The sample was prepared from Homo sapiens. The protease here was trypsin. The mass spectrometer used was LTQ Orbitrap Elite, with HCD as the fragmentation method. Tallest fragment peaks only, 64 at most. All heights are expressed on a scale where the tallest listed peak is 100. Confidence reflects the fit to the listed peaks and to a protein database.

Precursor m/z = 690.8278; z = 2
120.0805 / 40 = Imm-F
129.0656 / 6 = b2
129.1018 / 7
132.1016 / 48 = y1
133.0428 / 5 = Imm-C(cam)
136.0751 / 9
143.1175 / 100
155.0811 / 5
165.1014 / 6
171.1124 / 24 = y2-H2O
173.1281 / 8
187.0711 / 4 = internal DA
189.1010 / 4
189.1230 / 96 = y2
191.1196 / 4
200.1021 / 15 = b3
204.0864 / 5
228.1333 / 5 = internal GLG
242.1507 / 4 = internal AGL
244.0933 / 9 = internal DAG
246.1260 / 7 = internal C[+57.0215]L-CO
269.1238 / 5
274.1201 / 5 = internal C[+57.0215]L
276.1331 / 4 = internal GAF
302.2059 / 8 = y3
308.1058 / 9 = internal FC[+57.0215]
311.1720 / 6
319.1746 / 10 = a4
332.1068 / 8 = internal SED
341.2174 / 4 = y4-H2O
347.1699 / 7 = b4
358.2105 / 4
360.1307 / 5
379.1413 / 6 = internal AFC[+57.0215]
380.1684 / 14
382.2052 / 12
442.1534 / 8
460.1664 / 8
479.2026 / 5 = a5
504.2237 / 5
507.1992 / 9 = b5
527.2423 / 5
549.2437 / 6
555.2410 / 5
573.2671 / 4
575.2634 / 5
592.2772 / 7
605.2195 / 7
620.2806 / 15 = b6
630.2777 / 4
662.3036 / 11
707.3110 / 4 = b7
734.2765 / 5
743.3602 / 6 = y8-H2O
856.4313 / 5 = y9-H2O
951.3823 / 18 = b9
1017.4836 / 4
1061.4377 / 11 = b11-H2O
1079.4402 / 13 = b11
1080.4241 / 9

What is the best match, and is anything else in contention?
AGAFC[+57.0215]LSEDAGLGI [99%]

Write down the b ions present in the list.
b2, b3, b4, b5, b6, b7, b9 and b11.

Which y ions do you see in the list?
y1, y2 and y3.

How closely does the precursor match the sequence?
Since the calculated m/z is 690.8268, the error works out to +1.4 ppm.